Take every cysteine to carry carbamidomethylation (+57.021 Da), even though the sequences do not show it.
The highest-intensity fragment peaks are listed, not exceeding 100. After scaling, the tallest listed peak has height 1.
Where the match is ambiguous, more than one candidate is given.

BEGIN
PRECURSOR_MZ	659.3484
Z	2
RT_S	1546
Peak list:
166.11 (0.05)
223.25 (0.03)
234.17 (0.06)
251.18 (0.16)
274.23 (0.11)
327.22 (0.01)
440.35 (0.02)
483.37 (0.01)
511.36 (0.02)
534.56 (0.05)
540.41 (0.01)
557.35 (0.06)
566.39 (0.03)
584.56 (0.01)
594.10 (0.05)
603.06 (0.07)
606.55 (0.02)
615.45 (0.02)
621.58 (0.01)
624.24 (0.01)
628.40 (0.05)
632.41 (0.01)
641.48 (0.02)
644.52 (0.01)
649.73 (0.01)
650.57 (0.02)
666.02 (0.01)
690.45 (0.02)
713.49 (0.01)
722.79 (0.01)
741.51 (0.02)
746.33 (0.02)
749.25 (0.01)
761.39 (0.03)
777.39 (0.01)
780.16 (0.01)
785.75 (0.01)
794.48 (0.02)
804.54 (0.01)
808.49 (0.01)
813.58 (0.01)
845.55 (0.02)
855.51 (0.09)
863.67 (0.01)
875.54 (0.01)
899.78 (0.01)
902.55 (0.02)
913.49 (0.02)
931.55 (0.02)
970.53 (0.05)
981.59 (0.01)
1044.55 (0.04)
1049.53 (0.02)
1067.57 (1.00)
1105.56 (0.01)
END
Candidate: IHPDNLAPADVR
Conf.: 99%
Elemental formula: C57H92N18O18; Theoretical neutral mass: 1316.6837 Da; Error: -1.1 ppm; Share of listed intensity explained: 75%; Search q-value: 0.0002; Measured neutral mass: 1316.682 Da; Order not shown by the fragments: P8-D10, V11-R12
Interpreted peaks: 223.25 a2, 234.17 b2-NH3, 251.18 b2, 274.23 y2, 534.56 y10(2+), 557.35 y5, 603.06 y11(2+), 628.40 y6, 650.57 prec-H2O(2+), 741.51 y7, 761.39 b7, 855.51 y8, 970.53 y9, 1044.55 b10, 1049.53 y10-H2O, 1067.57 y10

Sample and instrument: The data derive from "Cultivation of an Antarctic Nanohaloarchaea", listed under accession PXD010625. Conditions of this sample: run type: fraction series; organism: Candidatus Nanohaloarchaeum antarcticus with Halorubrum lacusprofundi (enrichment co-culture); material: cells (whole cell protein extract); extract: SDS-PAGE gel slice, in-gel trypsin digest; fraction: gel slice below 52 kDa. Digested with trypsin. Instrument for these spectra: Orbitrap Fusion Lumos. Fragment masses are of low resolution, good to about 0.5 m/z.